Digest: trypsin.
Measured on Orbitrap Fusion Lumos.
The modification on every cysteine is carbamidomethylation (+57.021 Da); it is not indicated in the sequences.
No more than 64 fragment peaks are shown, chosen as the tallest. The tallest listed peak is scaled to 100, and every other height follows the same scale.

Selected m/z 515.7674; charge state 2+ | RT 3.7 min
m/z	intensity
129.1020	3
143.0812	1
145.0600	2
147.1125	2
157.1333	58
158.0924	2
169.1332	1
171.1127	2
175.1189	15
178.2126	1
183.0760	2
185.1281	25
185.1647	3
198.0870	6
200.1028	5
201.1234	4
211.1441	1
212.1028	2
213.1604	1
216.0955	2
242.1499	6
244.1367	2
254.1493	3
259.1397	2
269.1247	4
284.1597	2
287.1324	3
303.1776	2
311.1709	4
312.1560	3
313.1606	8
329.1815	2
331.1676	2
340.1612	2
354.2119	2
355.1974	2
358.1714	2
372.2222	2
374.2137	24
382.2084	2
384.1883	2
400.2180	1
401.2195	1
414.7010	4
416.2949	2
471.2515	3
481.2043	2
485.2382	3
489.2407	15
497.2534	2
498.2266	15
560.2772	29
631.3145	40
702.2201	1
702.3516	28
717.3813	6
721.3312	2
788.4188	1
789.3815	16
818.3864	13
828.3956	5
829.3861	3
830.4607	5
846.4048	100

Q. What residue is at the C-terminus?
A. Arginine, i.e. R.

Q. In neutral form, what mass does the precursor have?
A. In daltons, 1029.520, from (m/z − 1.00728) × 2.

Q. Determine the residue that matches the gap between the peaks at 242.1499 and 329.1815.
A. Here the gap is 87.0316, a match for serine (S) with its residue mass of 87.0320.

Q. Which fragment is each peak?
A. {"175.1189": "y1", "303.1776": "y2", "374.2137": "y3", "489.2407": "y4", "560.2772": "y5", "631.3145": "y6", "702.3516": "y7", "789.3815": "y8", "846.4048": "y9", "185.1281": "b2", "242.1499": "b3", "329.1815": "b4", "400.2180": "b5", "471.2515": "b6", "158.0924": "y1-NH3", "828.3956": "y9-H2O", "829.3861": "y9-NH3", "414.7010": "y9-H2O++", "311.1709": "b4-H2O", "382.2084": "b5-H2O", "157.1333": "a2", "372.2222": "a5", "143.0812": "internal-AA", "145.0600": "internal-GS", "171.1127": "internal-LG", "198.0870": "internal-GSA-H2O", "200.1028": "internal-AQ", "216.0955": "internal-GSA", "287.1324": "internal-GSAA"}

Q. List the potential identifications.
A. ALGSAAADAQR [0.99]

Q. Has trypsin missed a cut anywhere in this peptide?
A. None were missed.

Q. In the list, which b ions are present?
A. b2, b3, b4, b5 and b6.